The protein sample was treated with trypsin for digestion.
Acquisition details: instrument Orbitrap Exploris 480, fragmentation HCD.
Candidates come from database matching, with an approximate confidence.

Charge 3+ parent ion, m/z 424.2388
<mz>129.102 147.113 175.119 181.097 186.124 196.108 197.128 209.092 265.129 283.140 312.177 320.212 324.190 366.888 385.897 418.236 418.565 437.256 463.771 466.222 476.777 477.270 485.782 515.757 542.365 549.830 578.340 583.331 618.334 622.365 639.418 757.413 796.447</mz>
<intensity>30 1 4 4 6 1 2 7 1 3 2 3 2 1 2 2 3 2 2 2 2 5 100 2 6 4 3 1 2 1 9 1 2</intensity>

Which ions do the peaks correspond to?
y1 +R 175.12, y5 618.33, y7++ +VR 437.26, y8++ +P 485.78, y8+++ 324.19, y9++ +K 549.83, y9+++ 366.89, y10++ +G 578.34, y10+++ 385.90, y6-NH3 757.41, y8-H2O++ 476.78, y8-NH3++ 477.27, b3-H2O 283.14, precursor-H2O+++ 418.24, precursor-NH3+++ 418.57, internal-GK 186.12, internal-PV 197.13

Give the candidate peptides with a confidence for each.
DGKPVRGWTVR (99%)